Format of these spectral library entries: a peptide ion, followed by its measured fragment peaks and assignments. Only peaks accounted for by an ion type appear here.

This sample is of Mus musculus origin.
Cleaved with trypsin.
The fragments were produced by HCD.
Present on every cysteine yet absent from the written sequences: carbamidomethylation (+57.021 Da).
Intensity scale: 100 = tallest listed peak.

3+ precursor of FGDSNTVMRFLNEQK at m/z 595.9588
[
120.081 : 100 "immonium F"
129.103 : 14 "y(1)-H2O"
147.113 : 8 "y(1)"
258.145 : 8 "y(2)-NH3"
130.087 : 6 "y(1)-NH3"
177.103 : 6 "a(2)"
205.098 : 6 "b(2)"
257.161 : 4 "y(2)-H2O"
820.401 : 3 "y(14)++ isotope"
275.172 : 3 "y(2)"
202.083 : 3 "int SN"
101.072 : 2 "immonium Q"
386.204 : 2 "y(3)-H2O"
819.901 : 2 "y(14)++"
1065.551 : 2 "y(8)"
791.389 : 2 "y(13)++"
518.257 : 2 "y(4)"
102.055 : 2 "immonium E"
733.875 : 2 "y(12)++"
320.125 : 2 "b(3)"
216.098 : 2 "int NT"
173.056 : 1 "int GD"
184.072 : 1 "int SN-H2O"
244.093 : 1 "int NE"
1164.612 : 1 "y(9)"
303.130 : 1 "int SNT"
]
Probability: 99%

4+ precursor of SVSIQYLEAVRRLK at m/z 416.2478
[
159.113 : 100 "a(2)"
173.129 : 87 "int SI-CO"
136.076 : 80 "immonium Y"
492.819 : 40 "y(8)++"
574.353 : 38 "y(9)++"
187.108 : 35 "b(2)"
436.277 : 32 "y(7)++"
256.129 : 30 "b(3)-H2O"
629.867 : 26 "y(10)-NH3++"
274.140 : 21 "b(3)"
638.881 : 18 "y(10)++ isotope"
101.071 : 18 "immonium Q"
201.123 : 17 "int SI"
371.756 : 17 "y(6)++"
129.102 : 16 "y(1)-H2O"
147.113 : 15 "y(1)"
638.379 : 14 "y(10)++"
143.118 : 13 "int AV-CO"
369.212 : 13 "b(4)-H2O"
427.272 : 10 "y(7)-H2O++"
427.764 : 9 "y(7)-NH3++"
130.086 : 8 "y(1)-NH3"
171.113 : 7 "int AV"
854.517 : 7 "y(7)-NH3"
]
Probability: 99%